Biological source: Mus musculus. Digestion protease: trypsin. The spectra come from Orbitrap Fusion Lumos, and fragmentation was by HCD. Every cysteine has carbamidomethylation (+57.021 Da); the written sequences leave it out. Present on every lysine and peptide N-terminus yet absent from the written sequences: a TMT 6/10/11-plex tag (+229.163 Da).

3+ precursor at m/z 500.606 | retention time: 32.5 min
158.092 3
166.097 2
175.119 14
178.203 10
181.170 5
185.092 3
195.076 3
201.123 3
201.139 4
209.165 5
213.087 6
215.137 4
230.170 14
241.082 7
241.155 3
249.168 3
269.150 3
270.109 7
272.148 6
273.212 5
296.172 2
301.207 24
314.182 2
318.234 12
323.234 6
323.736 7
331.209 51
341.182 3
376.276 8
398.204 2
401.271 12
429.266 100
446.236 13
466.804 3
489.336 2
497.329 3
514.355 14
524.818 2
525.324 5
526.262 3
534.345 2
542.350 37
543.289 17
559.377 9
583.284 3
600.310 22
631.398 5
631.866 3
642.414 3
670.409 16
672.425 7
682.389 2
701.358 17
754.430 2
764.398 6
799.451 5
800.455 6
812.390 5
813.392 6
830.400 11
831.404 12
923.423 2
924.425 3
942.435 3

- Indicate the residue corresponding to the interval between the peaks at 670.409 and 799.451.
  The difference is 129.042, which corresponds to glutamate (E), residue mass 129.043.

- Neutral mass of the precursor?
  Take the m/z, subtract 1.00728, multiply what remains by 3, and you get 1498.796 Da.

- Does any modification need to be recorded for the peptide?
  None to report.

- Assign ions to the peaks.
  175.119 -> y1 +R, 331.209 -> y3 +GV, 446.236 -> y4 +D, 543.289 -> y5 +P, 272.148 -> y5 2+, 600.310 -> y6 +G, 701.358 -> y7 +T, 830.400 -> y8 +E, 301.207 -> b1 +A, 429.266 -> b2 +Q, 542.350 -> b3 +L, 670.409 -> b4 +Q, 799.451 -> b5 +E, 158.092 -> y1-NH3, 314.182 -> y3-NH3, 526.262 -> y5-NH3, 583.284 -> y6-NH3, 812.390 -> y8-H2O, 525.324 -> b3-NH3, 273.212 -> a1, 401.271 -> a2, 514.355 -> a3, 642.414 -> a4, 185.092 -> int PD-CO, 213.087 -> int PD, 270.109 -> int GPD, 230.170 -> cleaved tag

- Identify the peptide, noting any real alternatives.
  AQLQETGPDGVR [almost certain]